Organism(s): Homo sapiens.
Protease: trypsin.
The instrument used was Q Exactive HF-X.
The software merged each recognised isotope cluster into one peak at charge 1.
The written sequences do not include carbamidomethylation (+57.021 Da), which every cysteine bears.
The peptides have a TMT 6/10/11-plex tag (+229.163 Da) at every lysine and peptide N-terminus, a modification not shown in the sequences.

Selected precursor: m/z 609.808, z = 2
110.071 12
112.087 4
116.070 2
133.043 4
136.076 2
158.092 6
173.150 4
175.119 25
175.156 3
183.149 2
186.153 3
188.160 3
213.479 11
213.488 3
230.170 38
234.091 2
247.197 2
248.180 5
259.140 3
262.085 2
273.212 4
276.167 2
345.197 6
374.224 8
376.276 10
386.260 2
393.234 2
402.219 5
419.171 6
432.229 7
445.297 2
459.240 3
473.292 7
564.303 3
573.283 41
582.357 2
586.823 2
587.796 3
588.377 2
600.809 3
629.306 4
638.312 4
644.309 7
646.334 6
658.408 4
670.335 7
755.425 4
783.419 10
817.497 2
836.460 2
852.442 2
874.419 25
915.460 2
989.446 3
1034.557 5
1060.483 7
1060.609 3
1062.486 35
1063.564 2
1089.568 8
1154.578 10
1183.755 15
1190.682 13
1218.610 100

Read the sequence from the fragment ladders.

Precursor m/z = 609.808, charge = 2+, neutral mass = 1217.601 Da.

Reading from the C-terminal end, the y series starts at water plus a proton (19.018):
y1 175.119: +156.101 = R
y2 276.167: +101.048 = T
y? 646.334: +370.167 = a gap (residues unknown)
y? 874.419: +228.085 = perhaps M + P, or N + N (order unknown)
From: last y ion; to: whole peptide (MH+); difference: 344.19 = D with the terminal +229.16

b ladder as read from the N-terminus, with a proton (1.007) as the base:
b1 345.197: +344.190 = D with the terminal +229.16
b2 402.219: +57.022 = G
b3 459.240: +57.021 = G
b4 573.283: +114.043 = N
b5 670.335: +97.052 = P
b6 783.419: +113.084 = L/I
Between the last b ion and the whole peptide (MH+ - H2O): 417.18 = a gap (residues unknown)

From b 783.419, y 276.167 and the neutral mass: 160.03 = C(+57.02)

The peptide comes out as DGGNPLCTR, calculated mass 1217.603 Da. The mass differences alone cannot distinguish L from I.

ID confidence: confident
Assignments:
| m/z | ion |
|---|---|
| 112.087 | imm. R-NH3 |
| 133.043 | imm. C(cam) |
| 158.092 | y1-NH3 |
| 175.119 | y1 |
| 230.170 | whole tag |
| 259.140 | y2-NH3 |
| 276.167 | y2 |
| 345.197 | b1 |
| 374.224 | a2 |
| 402.219 | b2 |
| 419.171 | y3-NH3 |
| 459.240 | b3 |
| 573.283 | b4 |
| 600.809 | precursor-H2O++ |
| 629.306 | y5-NH3 |
| 646.334 | y5 |
| 670.335 | b5 |
| 755.425 | a6 |
| 783.419 | b6 |
| 874.419 | y8 |
| 1218.610 | precursor |